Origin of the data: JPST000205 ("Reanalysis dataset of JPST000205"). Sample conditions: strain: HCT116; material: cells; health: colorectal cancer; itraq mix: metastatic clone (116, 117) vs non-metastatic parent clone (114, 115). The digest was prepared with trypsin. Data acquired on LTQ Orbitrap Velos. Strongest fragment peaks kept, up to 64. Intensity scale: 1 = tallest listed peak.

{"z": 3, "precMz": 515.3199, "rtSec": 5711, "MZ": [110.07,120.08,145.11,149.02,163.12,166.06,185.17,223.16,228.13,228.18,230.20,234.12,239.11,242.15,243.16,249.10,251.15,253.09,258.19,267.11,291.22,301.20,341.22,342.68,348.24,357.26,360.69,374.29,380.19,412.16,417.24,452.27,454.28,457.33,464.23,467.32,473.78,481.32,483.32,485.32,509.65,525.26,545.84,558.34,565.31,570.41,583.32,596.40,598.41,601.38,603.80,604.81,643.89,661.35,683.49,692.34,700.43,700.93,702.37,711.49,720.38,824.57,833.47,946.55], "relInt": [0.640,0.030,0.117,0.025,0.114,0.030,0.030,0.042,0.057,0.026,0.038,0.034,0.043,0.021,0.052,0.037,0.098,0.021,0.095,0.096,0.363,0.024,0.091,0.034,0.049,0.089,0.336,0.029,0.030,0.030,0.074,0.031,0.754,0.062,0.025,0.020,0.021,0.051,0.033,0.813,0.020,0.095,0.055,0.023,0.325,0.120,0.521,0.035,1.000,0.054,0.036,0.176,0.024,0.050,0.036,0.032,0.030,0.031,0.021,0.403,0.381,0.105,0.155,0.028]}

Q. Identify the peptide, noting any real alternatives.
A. (itraq4)-LVQLILHEYK(itraq4) - 99%

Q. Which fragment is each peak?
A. 291.22 y1 | 454.28 y2 | 583.32 y3 | 720.38 y4 | 360.69 y4(2+) | 833.47 y5 | 417.24 y5(2+) | 946.55 y6 | 473.78 y6(2+) | 643.89 y9(2+) | 258.19 b1 | 357.26 b2 | 485.32 b3 | 598.41 b4 | 711.49 b5 | 824.57 b6 | 481.32 b7(2+) | 545.84 b8(2+) | 565.31 y3-18 | 702.37 y4-18 | 230.20 a1 | 457.33 a3 | 570.41 a4 | 683.49 a5 | 509.65 precursor-17(3+) | 223.16 int(LH-28) | 228.13 int(VQ) | 239.11 int(HE-28) | 242.15 int(QL) | 249.10 int(HE-18) | 251.15 int(LH) | 267.11 int(HE) | 341.22 int(VQL) | 380.19 int(LHE) | 110.07 imm(H) | 145.11 tag ion

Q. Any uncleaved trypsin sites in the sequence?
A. No missed sites.

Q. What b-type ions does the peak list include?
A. b1, b2, b3, b4, b5, b6, b7 and b8.

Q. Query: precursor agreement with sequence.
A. Error in ppm: +0.1 (calculated m/z 515.3199).